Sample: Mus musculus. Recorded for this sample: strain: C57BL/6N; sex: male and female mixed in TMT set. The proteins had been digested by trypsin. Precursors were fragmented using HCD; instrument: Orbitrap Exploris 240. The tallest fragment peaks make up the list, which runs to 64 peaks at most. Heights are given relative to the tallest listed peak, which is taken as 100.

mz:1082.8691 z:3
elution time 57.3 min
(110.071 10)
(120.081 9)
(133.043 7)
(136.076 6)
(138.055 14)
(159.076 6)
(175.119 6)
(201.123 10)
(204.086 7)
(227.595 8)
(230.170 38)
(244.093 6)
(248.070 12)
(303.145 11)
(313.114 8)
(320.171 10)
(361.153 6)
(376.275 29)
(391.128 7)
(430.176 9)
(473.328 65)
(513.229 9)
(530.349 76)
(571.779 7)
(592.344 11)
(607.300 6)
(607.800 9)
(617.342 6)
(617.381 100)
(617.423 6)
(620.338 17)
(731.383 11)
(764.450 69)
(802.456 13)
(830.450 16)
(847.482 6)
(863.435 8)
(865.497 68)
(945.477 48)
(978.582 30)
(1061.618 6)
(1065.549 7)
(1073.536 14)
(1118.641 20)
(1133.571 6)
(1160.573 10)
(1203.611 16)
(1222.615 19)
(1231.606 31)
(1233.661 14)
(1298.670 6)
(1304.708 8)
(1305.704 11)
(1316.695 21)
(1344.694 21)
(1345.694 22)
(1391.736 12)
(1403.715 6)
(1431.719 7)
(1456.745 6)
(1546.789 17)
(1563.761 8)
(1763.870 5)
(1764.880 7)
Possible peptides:
#1 YRLPSNVDQSALSC(cam)SLSADGM(ox)LTFSGPK(tmt) (confidence 0.99)
Mods: carbamidomethylation on C14, oxidation on M21 and a TMT 6/10/11-plex tag on K28; Calculated mass: 3245.5900 Da; Mass error: -1.4 ppm; Bond coverage: 17 of 27; Measured neutral mass: 3245.585 Da; Order taken from the database: Y1-R2, L3-S5, C14-M21
Fragment matches:
(110.071 10) (?)
(120.081 9) (imm(F))
(133.043 7) (imm(C(cam)))
(136.076 6) (imm(Y))
(138.055 14) (?)
(159.076 6) (int SA)
(175.119 6) (?)
(201.123 10) (int LS)
(204.086 7) (?)
(227.595 8) (?)
(230.170 38) (intact tag)
(244.093 6) (int DQ)
(248.070 12) (int SC(cam))
(303.145 11) (b2-NH3+)
(313.114 8) (?)
(320.171 10) (b2+)
(361.153 6) (int LSC(cam))
(376.275 29) (y1+)
(391.128 7) (int ADGM(ox))
(430.176 9) (?)
(473.328 65) (y2+)
(513.229 9) (int PSNVD)
(530.349 76) (y3+)
(571.779 7) (b10-H2O++)
(592.344 11) (?)
(607.300 6) (b11-H2O++)
(607.800 9) (b11-H2O++ isotope)
(617.342 6) (b5+)
(617.381 100) (y4+)
(617.423 6) (?)
(620.338 17) (?)
(731.383 11) (b6+)
(764.450 69) (y5+)
(802.456 13) (a7+)
(830.450 16) (b7+)
(847.482 6) (y6-H2O+)
(863.435 8) (?)
(865.497 68) (y6+)
(945.477 48) (b8+)
(978.582 30) (y7+)
(1061.618 6) (y8-CH4SO+)
(1065.549 7) (?)
(1073.536 14) (b9+)
(1118.641 20) (y9-CH4SO+)
(1133.571 6) (?)
(1160.573 10) (b10+)
(1203.611 16) (a11+)
(1222.615 19) (?)
(1231.606 31) (b11+)
(1233.661 14) (y10-CH4SO+)
(1298.670 6) (?)
(1304.708 8) (y11-CH4SO+)
(1305.704 11) (y11-CH4SO+ isotope)
(1316.695 21) (a12+)
(1344.694 21) (b12+)
(1345.694 22) (b12+ isotope)
(1391.736 12) (y12-CH4SO+)
(1403.715 6) (?)
(1431.719 7) (b13+)
(1456.745 6) (?)
(1546.789 17) (?)
(1563.761 8) (?)
(1763.870 5) (?)
(1764.880 7) (?)